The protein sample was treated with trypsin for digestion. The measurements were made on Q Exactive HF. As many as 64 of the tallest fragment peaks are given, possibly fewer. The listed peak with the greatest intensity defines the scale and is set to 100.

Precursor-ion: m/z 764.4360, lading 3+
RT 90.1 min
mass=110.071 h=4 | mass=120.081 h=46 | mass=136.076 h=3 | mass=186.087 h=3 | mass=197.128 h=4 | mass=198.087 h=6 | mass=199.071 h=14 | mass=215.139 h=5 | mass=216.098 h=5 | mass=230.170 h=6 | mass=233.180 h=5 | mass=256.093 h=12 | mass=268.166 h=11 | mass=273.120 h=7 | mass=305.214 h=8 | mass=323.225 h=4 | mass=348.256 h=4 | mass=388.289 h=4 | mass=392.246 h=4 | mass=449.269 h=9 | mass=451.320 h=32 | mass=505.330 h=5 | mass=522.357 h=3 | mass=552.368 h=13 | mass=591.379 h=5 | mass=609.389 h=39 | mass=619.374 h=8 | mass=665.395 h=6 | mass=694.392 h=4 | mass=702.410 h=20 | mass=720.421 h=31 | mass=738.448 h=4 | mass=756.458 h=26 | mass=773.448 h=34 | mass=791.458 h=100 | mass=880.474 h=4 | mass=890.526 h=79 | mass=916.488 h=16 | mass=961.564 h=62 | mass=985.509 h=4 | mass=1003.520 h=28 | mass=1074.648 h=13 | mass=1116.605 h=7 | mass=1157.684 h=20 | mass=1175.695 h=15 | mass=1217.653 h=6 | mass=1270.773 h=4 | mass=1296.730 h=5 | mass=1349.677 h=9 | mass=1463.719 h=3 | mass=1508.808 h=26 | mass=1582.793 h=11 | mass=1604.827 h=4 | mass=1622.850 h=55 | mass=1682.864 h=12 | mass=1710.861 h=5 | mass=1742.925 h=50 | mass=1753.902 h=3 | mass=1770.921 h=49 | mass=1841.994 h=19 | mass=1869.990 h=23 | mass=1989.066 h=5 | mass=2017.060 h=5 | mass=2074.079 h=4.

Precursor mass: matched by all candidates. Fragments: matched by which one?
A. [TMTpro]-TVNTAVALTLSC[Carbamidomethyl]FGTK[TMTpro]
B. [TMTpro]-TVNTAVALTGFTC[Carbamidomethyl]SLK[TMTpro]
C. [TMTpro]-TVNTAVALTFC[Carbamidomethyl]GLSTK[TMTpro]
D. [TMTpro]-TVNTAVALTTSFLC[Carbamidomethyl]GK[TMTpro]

A; [TMTpro]-TVNTAVALTLSC[Carbamidomethyl]FGTK[TMTpro].

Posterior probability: 99%
Ions assigned: b5 = 791.458, b6 = 890.526, b7 = 961.564, F immonium = 120.081, y3 = 609.389, b5-H2O = 773.448, y1 = 451.320, b4 = 720.421, y6 = 1003.520, y4 = 756.458, b9-H2O = 1157.684, b4-H2O = 702.410, y5 = 916.488, b9 = 1175.695, b8 = 1074.648, y2 = 552.368, cleaved tag = 305.214, b3 = 619.374, y7 = 1116.605, y8 = 1217.653, internal-NT-H2O = 198.087, a3 = 591.379, internal-LT = 215.139, b2 = 505.330, internal-NT = 216.098, y6-H2O = 985.509, internal-LT-H2O = 197.128, y4-H2O = 738.448, b10-H2O = 1270.773